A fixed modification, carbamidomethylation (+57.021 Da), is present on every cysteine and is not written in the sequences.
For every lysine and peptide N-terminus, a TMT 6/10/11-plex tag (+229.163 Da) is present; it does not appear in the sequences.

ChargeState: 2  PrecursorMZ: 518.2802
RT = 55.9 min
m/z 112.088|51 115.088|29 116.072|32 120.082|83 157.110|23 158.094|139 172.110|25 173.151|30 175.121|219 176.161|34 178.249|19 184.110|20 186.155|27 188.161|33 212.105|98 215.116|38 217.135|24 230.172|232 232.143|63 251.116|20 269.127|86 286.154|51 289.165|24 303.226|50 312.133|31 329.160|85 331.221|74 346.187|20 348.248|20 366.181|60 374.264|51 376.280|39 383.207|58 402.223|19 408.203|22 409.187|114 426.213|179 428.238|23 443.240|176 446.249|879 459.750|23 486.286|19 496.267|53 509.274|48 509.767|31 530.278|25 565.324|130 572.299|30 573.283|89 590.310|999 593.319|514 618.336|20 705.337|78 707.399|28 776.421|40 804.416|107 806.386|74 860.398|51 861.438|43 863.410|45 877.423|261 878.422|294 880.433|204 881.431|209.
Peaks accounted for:
y5: 590.310
b2: 446.249
b3: 593.319
tag ion: 230.172
y1: 175.121
y4-17: 426.213
y4: 443.240
y1-17: 158.094
a3: 565.324
b5: 804.416
internal-PN: 212.105
y5-17: 573.283
internal-PNG: 269.127
y3-17: 329.160
imm F: 120.082
y6: 705.337
b1: 331.221
y2: 232.143
imm R-17: 112.088
a1: 303.226
prec-18^2+: 509.274
b6: 861.438
a5: 776.421
y2-17: 215.116
prec-17^2+: 509.767
y1-18: 157.110
b2-18: 428.238
internal-PN-28: 184.110
y3: 346.187
Candidate: TDFPNGR
Est. probability: 99%
Mods: only the fixed ones; Molecular formula: C42[13C]4H71N12[15N]O14; Error: +10.7 ppm; Cleavages seen: 6 of 6; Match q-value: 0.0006; Protein match: Uncharacterized protein (Dhaf_3033, B8FZZ5)

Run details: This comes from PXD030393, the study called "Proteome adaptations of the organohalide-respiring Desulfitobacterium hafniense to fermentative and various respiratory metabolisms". The sample was prepared from Desulfitobacterium hafniense DCB-2. Sample conditions: strain: DCB-2; material: cells; extract: OFF-Gel peptide fraction; fraction: 06. Digest: trypsin. Setup: Orbitrap Fusion Lumos, HCD.